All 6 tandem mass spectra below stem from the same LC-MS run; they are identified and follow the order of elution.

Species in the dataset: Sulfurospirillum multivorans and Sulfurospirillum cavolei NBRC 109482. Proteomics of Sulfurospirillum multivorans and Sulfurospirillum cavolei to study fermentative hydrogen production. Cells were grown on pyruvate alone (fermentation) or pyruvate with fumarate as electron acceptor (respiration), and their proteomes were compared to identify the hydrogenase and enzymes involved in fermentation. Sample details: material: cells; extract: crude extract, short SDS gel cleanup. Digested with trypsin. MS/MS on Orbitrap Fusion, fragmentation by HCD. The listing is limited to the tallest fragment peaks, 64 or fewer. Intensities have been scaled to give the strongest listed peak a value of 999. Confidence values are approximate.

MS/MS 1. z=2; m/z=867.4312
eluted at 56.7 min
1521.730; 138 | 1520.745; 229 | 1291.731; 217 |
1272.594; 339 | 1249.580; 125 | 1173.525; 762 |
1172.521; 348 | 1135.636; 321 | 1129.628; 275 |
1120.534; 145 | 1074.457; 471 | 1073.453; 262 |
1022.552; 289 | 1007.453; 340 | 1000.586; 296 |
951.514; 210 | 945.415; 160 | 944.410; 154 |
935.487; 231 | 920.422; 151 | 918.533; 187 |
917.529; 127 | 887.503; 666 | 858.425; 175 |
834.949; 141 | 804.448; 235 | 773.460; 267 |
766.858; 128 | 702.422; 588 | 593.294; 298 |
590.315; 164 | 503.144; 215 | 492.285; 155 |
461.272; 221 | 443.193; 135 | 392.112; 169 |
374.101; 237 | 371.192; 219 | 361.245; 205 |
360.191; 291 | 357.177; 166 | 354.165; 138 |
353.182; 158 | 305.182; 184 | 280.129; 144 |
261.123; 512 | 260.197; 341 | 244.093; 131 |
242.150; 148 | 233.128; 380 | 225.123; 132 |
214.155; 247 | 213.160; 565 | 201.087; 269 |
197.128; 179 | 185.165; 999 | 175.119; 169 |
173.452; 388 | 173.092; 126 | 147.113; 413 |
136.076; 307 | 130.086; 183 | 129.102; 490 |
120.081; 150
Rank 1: QIELEISGEETELDK as its M+1 isotope
Posterior probability: 90%
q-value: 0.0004
What each peak is:
- y1, 147.113
- y8, 920.422
- y9, 1007.453
- y10, 1120.534
- y11, 1249.580
- b2, 242.150
- b3, 371.192
- y1-H2O, 129.102
- y1-NH3, 130.086
- b2-NH3, 225.123
- b3-H2O, 353.182
- b3-NH3, 354.165
- a2, 214.155

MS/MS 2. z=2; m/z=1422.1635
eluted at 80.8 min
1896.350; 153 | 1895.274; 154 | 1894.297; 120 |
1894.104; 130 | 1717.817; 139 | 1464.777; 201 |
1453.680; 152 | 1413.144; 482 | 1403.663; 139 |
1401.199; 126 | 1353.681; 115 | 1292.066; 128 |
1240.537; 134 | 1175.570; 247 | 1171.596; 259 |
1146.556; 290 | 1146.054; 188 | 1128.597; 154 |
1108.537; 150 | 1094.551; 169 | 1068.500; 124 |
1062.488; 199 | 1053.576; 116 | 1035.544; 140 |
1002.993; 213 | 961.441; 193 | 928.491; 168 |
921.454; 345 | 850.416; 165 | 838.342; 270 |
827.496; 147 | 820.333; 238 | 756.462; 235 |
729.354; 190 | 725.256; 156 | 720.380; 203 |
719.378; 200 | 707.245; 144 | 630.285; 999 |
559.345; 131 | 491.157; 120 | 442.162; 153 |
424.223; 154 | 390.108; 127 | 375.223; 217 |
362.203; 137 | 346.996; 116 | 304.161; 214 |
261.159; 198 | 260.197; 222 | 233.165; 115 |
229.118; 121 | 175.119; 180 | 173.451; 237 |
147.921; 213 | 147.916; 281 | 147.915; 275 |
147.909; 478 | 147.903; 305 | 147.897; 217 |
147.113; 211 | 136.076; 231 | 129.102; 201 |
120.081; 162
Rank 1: YTGC[Carbamidomethyl]GDAISTVNGTAAMHLAMC[Carbamidomethyl]ALDLK as its M+2 isotope
Posterior probability: 85%
Also possible: YTGC[Carbamidomethyl]GDAISTVN[Deamidated]GTAAMHLAMC[Carbamidomethyl]ALDLK as its M+1 isotope - 5%
The 1 Da shift has two readings: isotope or deamidation.
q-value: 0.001
What each peak is (first sequence):
- y1, 147.113
- y2, 260.197
- y3, 375.223
- y5, 559.345
- y6, 719.378
- y7, 850.416
- y8, 921.454
- y10, 1171.596
- y21++, 1094.551
- b7, 725.256
- b8, 838.342
- y1-H2O, 129.102
- b7-H2O, 707.245
- b8-H2O, 820.333
- internal GC[Carbamidomethyl]GD, 390.108
- imm. Y, 136.076
- y6 13C, 720.380

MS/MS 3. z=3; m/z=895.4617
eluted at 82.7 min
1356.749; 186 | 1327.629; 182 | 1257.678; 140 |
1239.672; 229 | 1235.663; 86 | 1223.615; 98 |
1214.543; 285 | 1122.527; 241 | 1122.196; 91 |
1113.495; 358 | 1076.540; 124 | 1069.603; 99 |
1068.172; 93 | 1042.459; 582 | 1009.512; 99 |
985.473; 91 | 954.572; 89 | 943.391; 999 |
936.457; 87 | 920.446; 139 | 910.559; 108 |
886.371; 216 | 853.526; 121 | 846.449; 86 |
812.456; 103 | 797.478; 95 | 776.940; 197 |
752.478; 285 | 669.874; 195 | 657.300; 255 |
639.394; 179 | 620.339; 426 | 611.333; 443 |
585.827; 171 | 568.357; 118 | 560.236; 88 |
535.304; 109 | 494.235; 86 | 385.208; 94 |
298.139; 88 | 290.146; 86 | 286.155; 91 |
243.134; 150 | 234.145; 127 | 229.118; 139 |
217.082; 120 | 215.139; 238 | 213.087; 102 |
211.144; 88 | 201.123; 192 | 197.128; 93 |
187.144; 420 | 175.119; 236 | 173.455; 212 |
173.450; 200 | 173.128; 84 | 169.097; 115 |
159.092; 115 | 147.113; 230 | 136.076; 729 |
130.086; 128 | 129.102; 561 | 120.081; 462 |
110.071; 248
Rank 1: RGLAGIALTTDTSVLTAVGNDYGFDR as its M+1 isotope
Posterior probability: 99%
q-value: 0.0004
What each peak is:
- y1, 175.119
- y2, 290.146
- y4, 494.235
- y5, 657.300
- y7, 886.371
- y8, 943.391
- y9, 1042.459
- y10, 1113.495
- y11, 1214.543
- y12, 1327.629
- b6, 568.357
- b7, 639.394
- b8, 752.478
- b9, 853.526
- b10, 954.572
- b11, 1069.603
- b11++, 535.304
- b12++, 585.827
- b13, 1257.678
- b14, 1356.749
- b13-H2O, 1239.672
- b13-H2O++, 620.339
- b14-H2O++, 669.874
- b16-H2O++, 776.940
- b17-H2O++, 812.456
- internal LT-CO, 187.144
- internal LT-H2O, 197.128
- internal LT, 215.139
- internal TD, 217.082
- imm. F, 120.081
- imm. Y, 136.076

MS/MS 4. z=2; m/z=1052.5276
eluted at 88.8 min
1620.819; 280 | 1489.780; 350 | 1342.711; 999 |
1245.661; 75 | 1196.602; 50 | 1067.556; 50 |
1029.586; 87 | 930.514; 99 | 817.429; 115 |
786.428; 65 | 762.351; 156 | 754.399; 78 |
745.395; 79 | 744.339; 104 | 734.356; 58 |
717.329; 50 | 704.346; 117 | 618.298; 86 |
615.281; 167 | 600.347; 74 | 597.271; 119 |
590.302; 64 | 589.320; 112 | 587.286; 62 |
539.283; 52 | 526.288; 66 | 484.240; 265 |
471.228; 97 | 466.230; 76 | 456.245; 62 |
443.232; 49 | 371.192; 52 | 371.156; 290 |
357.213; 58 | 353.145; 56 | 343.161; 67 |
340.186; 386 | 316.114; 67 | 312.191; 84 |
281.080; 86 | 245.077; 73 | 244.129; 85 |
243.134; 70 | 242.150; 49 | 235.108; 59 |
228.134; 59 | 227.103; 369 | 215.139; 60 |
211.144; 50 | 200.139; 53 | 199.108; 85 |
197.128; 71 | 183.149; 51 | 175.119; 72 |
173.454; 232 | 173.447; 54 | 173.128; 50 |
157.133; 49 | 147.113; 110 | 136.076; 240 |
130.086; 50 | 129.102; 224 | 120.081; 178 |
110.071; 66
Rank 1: GSPEIMFPSEVLIDELAEK
Posterior probability: 99%
Precursor mass error: -1.9 ppm
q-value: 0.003
Specificity: one end was not made by the enzyme
What each peak is:
- y1, 147.113
- y5, 589.320
- y6, 704.346
- y7, 817.429
- y8, 930.514
- y9, 1029.586
- y11, 1245.661
- y12, 1342.711
- y13, 1489.780
- y13++, 745.395
- y14, 1620.819
- b4, 371.156
- b5, 484.240
- b6, 615.281
- b7, 762.351
- y1-H2O, 129.102
- y1-NH3, 130.086
- b4-H2O, 353.145
- b5-H2O, 466.230
- b6-H2O, 597.271
- b7-H2O, 744.339
- a4, 343.161
- a5, 456.245
- a6, 587.286
- a7, 734.356
- internal PE-CO, 199.108
- internal EI-CO, 215.139
- internal PE, 227.103
- internal EI, 243.134
- internal DE, 245.077
- internal PEI, 340.186
- internal PEIM, 471.228
- internal PSEVL, 526.288
- internal PEIMF, 618.298
- imm. F, 120.081

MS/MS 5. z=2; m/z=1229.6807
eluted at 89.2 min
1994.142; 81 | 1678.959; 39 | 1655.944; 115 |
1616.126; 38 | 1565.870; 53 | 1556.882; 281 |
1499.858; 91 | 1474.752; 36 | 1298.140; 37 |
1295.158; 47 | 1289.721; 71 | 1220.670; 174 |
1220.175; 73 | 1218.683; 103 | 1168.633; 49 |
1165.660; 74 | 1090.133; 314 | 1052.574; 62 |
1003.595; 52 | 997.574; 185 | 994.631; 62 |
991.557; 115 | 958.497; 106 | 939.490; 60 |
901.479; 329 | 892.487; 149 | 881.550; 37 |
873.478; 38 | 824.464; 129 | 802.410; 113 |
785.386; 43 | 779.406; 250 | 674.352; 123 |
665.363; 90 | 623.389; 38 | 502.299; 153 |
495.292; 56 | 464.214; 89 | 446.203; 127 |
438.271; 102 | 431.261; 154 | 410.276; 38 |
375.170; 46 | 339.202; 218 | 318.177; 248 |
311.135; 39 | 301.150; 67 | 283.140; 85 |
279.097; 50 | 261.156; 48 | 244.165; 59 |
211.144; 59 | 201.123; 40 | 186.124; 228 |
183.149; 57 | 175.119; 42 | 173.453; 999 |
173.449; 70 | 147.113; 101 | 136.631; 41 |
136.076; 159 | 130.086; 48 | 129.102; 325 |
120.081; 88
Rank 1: YDGKPLQVGPLANIVINYALGNK as its M+1 isotope
Posterior probability: 99%
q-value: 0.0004
What each peak is:
- y1, 147.113
- y2, 261.156
- y3, 318.177
- y4, 431.261
- y5, 502.299
- y6, 665.363
- y7, 779.406
- y8, 892.487
- y9, 991.557
- y11, 1218.683
- y12, 1289.721
- y14, 1499.858
- y15, 1556.882
- y16, 1655.944
- y19, 1994.142
- y19++, 997.574
- y21++, 1090.133
- b2, 279.097
- b4, 464.214
- b6, 674.352
- b7, 802.410
- b8, 901.479
- b9, 958.497
- b11, 1168.633
- b15, 1565.870
- b16, 1678.959
- y1-H2O, 129.102
- y1-NH3, 130.086
- y3-NH3, 301.150
- b4-H2O, 446.203
- b7-NH3, 785.386
- a8, 873.478
- prec-H2O++, 1220.175
- prec-NH3++, 1220.670
- internal PL-CO, 183.149
- internal GK, 186.124
- internal PL, 211.144
- internal PLQ, 339.202
- internal PLQV, 438.271
- internal PLQVG, 495.292
- imm. Y, 136.076

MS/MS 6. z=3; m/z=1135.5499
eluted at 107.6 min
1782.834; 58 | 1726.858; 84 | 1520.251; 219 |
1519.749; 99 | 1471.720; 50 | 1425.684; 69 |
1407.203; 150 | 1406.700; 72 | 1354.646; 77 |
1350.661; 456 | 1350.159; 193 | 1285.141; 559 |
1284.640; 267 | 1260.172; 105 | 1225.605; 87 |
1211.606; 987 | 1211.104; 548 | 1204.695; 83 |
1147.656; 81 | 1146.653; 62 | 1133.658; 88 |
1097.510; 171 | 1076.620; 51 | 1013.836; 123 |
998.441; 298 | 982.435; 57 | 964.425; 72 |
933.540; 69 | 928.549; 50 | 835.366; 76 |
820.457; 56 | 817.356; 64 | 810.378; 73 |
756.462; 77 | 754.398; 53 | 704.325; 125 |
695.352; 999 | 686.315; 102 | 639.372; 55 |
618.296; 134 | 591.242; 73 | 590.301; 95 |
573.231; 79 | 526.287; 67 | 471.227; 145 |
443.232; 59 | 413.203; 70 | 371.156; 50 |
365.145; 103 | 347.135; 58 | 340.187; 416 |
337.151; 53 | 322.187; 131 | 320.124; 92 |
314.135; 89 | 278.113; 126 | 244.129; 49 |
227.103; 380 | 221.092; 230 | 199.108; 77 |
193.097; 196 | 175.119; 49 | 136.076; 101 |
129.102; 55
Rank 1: GYGSPEIMFPSEVLIDELAEKVGMDPFEFR as its M+2 isotope
Posterior probability: 99%
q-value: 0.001
What each peak is:
- y1, 175.119
- y2, 322.187
- y5, 695.352
- y6, 810.378
- y8, 998.441
- y9, 1097.510
- y10, 1225.605
- y11, 1354.646
- y12, 1425.684
- y15, 1782.834
- y21++, 1211.104
- y22++, 1284.640
- y23++, 1350.159
- y24++, 1406.700
- y26++, 1519.749
- b2, 221.092
- b3, 278.113
- b4, 365.145
- b6, 591.242
- b7, 704.325
- b8, 835.366
- b9, 982.435
- b4-H2O, 347.135
- b6-H2O, 573.231
- b7-H2O, 686.315
- b8-H2O, 817.356
- b9-H2O, 964.425
- a2, 193.097
- a4, 337.151
- internal PE-CO, 199.108
- internal PE, 227.103
- internal SPE, 314.135
- internal PEI, 340.187
- internal GSPE, 371.156
- internal PSEV, 413.203
- internal PEIM, 471.227
- internal PSEVL, 526.287
- internal PEIMF, 618.296
- internal PSEVLI, 639.372
- imm. Y, 136.076
- y21++ 13C, 1211.606
- y22++ 13C, 1285.141
- y23++ 13C, 1350.661
- y24++ 13C, 1407.203
- y26++ 13C, 1520.251